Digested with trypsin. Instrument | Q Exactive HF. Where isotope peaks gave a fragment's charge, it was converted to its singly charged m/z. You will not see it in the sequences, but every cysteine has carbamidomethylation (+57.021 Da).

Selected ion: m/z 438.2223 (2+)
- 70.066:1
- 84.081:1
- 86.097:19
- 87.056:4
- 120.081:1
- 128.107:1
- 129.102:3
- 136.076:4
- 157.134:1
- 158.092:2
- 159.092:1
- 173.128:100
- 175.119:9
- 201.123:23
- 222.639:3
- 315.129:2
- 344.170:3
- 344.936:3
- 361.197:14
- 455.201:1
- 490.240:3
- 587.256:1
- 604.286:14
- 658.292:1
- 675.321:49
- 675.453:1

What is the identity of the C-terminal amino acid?
The residue is arginine (R).

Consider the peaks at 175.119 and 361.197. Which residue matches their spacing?
The difference is 186.078, which corresponds to tryptophan (W), residue mass 186.079.

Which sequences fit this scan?
SLANEWR
Confidence: 99%
Other candidates: none

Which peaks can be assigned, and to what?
[(86.097, "Imm-L/I"), (87.056, "Imm-N"), (158.092, "y1-NH3"), (159.092, "Imm-W"), (173.128, "a2"), (175.119, "y1"), (201.123, "b2"), (315.129, "internal ANE"), (344.170, "y2-NH3"), (361.197, "y2"), (490.240, "y3"), (587.256, "y4-NH3"), (604.286, "y4"), (658.292, "y5-NH3"), (675.321, "y5")]

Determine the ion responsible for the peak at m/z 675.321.
Ion: y5. m/z: 675.321. Corresponds to the last 5 residues (ANEWR), charge 1+.